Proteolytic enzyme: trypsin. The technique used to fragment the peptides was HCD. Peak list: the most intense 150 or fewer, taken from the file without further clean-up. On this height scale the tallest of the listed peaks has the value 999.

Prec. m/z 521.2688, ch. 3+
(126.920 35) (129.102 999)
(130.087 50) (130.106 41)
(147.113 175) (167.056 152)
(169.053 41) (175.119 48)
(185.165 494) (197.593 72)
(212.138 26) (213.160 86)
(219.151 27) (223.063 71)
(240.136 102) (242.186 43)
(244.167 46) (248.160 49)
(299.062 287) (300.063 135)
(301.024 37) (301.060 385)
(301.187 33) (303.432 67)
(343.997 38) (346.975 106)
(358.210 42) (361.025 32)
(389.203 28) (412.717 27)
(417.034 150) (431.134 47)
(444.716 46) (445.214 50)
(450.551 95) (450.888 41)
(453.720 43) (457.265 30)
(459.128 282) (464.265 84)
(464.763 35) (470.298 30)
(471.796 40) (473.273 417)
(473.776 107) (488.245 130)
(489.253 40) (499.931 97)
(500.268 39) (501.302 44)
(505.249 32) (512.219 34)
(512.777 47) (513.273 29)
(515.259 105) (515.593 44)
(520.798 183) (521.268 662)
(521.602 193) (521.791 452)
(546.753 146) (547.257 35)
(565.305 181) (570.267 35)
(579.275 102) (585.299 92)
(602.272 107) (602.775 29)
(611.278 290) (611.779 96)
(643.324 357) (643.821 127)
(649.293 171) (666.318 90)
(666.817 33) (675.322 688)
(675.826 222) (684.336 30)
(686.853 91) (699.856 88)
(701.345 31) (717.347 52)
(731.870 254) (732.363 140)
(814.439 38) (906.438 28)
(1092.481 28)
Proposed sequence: VLKEGEEKGSM(ox)GPGK
Conf.: 99%
Mods: oxidation on M11
Elemental formula: C65H112N18O24S
Calculated mass: 1560.7818 Da
Precursor error: +1.8 ppm
Matched intensity: 57%
Stretches of unproven order: G5-E6, G9-S10, P13-G14
Ions assigned:
- 129.102: y1-18
- 130.087: y1-17
- 130.106: y1-18 M+1
- 147.113: y1
- 185.165: a2
- 213.160: b2
- 301.187: y3
- 358.210: y4
- 389.203: y8(2+)
- 444.716: y9-18(2+)
- 445.214: y9-17(2+)
- 450.551: y13(3+)
- 450.888: y13(3+) M+1
- 453.720: y9(2+)
- 470.298: b4
- 488.245: y14(3+)
- 505.249: y5
- 515.259: precursor-18(3+)
- 515.593: precursor-18(3+) M+1
- 521.268: precursor(3+)
- 521.602: precursor(3+) M+1
- 546.753: y11(2+)
- 547.257: y11(2+) M+1
- 579.275: y12-64(2+)
- 585.299: y7-64
- 602.272: y12-18(2+)
- 602.775: y12-18(2+) M+1
- 611.278: y12(2+)
- 611.779: y12(2+) M+1
- 643.324: y13-64(2+)
- 643.821: y13-64(2+) M+1
- 649.293: y7
- 666.318: y13-18(2+)
- 666.817: y13-18(2+) M+1
- 675.322: y13(2+)
- 675.826: y13(2+) M+1
- 731.870: y14(2+)
- 906.438: y9